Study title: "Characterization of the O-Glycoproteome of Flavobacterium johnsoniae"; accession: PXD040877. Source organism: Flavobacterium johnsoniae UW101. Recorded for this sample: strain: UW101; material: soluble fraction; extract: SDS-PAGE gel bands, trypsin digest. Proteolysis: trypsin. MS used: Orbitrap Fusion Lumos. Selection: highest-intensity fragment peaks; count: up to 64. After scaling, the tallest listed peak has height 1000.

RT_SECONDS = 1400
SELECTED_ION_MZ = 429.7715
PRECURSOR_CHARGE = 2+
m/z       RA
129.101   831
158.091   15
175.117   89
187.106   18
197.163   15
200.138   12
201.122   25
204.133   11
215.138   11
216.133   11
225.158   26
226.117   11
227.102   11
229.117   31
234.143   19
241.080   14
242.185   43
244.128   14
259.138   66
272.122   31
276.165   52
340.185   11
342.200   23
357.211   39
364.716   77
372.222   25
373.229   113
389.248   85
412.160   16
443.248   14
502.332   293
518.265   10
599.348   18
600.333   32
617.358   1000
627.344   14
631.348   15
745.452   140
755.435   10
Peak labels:
ion	m/z
y1-NH3	158.091
y1	175.117
internal-DL-CO	201.122
internal-IT	215.138
internal-KD-CO	216.133
b2-NH3	225.158
internal-DL	229.117
b2	242.185
internal-KD	244.128
y2-NH3	259.138
y2	276.165
b3-NH3	340.185
internal-DLI	342.200
b3	357.211
y6-NH3²⁺	364.716
y3-NH3	372.222
y6²⁺	373.229
y3	389.248
internal-DLIT	443.248
y4	502.332
y5-H2O	599.348
y5-NH3	600.333
y5	617.358
y6	745.452
Possible sequences:
1) LKDLITR - 0.99
Theoretical neutral mass: 857.5335 Da
Precursor mass error: -5.8 ppm
Backbone bonds with an ion: 6 of 6
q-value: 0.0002
Source protein: Ribulose-phosphate 3-epimerase (rpe, A5FK05)
Precursor neutral mass: 857.528 Da